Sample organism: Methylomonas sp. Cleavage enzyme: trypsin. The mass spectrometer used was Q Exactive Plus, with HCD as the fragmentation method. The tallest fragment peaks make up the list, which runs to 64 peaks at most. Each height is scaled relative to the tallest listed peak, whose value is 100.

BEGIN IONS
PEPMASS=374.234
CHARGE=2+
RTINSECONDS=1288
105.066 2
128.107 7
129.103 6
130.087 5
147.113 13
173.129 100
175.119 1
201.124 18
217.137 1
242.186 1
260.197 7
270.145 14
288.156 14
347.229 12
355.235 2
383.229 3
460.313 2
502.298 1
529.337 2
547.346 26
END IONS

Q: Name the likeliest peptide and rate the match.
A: SISLSIK
ID confidence: very strong

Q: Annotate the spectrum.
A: 129.103 (y1-H2O), 130.087 (y1-NH3), 147.113 (y1), 173.129 (a2), 201.124 (b2), 242.186 (y2-H2O), 260.197 (y2), 270.145 (b3-H2O), 288.156 (b3), 347.229 (y3), 383.229 (b4-H2O), 460.313 (y4), 529.337 (y5-H2O), 547.346 (y5)

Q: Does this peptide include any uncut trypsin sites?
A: Count: 0.

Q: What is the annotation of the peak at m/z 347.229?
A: For m/z 347.229, the assignment is y3: the last 3 residues (SIK), charge 1+.